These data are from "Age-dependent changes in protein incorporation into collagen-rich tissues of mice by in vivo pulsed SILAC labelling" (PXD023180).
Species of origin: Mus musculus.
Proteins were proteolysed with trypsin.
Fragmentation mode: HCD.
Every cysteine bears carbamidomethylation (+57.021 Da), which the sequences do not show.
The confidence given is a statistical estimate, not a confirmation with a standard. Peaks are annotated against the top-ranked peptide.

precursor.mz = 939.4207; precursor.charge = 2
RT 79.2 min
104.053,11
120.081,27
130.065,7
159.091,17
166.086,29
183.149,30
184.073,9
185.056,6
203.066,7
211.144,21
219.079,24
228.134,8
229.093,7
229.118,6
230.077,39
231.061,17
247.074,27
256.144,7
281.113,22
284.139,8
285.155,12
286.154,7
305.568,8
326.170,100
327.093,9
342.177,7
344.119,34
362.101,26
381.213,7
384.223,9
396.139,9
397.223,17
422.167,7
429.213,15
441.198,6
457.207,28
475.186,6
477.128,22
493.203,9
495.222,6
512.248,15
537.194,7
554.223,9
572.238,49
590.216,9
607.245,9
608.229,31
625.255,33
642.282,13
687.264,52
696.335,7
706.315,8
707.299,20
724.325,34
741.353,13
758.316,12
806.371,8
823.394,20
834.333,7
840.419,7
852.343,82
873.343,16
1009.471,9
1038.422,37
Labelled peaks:
166.086 → y1 +F
281.113 → y2 +D
396.139 → y3 +D
852.343 → y7
1038.422 → y8 +W
230.077 → b2 +DN
344.119 → b3 +N
457.207 → b4 +L
642.282 → b7 +GGA
741.353 → b8 +V
840.419 → b9 +V
834.333 → y7-H2O
327.093 → b3-NH3
554.223 → b6-NH3
625.255 → b7-NH3
724.325 → b8-NH3
823.394 → b9-NH3
1009.471 → b10-NH3
183.149 → int PL-CO
203.066 → int DD-CO
211.144 → int PL
219.079 → int DM-CO
228.134 → int NL
229.093 → int NN
229.118 → int LD
231.061 → int DD
247.074 → int DM
256.144 → int WP-CO
284.139 → int WP
285.155 → int NLG
286.154 → int VW
326.170 → int PLD
342.177 → int NNL
362.101 → int DMD
397.223 → int WPL
475.186 → int LDMD
477.128 → int DMDD
512.248 → int WPLD
572.238 → int PLDMD
687.264 → int PLDMDD
104.053 → immonium M
120.081 → immonium F
159.091 → immonium W
Candidate: DNNLGGAVVWPLDMDDF
Confidence: confident, 98%
Molecular formula: C83H120N20O28S
Cleavages seen: 10 of 16
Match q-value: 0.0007
Neutral mass: 1876.827 Da
Specificity: one end was not made by the enzyme